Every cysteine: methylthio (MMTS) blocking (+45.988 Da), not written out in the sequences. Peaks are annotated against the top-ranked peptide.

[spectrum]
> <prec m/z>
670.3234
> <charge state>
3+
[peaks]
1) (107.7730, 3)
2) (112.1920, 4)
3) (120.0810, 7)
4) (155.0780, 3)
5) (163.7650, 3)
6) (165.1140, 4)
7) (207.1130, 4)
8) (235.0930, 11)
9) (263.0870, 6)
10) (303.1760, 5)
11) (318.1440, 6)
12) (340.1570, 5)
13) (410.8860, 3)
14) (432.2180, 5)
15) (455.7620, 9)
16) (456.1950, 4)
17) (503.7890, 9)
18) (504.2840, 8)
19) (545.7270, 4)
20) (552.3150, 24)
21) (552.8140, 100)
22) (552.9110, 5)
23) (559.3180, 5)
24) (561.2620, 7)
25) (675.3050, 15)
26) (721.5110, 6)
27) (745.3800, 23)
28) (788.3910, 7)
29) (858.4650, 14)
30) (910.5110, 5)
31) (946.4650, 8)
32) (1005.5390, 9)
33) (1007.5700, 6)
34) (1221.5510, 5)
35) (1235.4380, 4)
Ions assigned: 235.0930 is a(2) | 263.0870 is b(2) | 303.1760 is y(3) | 432.2180 is y(4) | 561.2620 is y(5) | 675.3050 is y(6) | 788.3910 is y(7) | 946.4650 is y(9)
Candidate sequences:
  CLLIHPNPESALNEEAGR - very likely, 90%
Formula: C84H137N25O28S2 | Monoisotopic mass: 2007.9506 Da | Bond coverage: 7 of 17 | Source protein: Ubiquitin-conjugating enzyme E2 S (UBE2S, Q16763) | Neutral mass: 2007.948 Da | Order taken from the database: C1-L2, L3-E9, S10-A11, A16-R18

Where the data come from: The sample is from Homo sapiens. Digestion of the proteins employed trypsin. Instrument of acquisition: Q Exactive HF-X.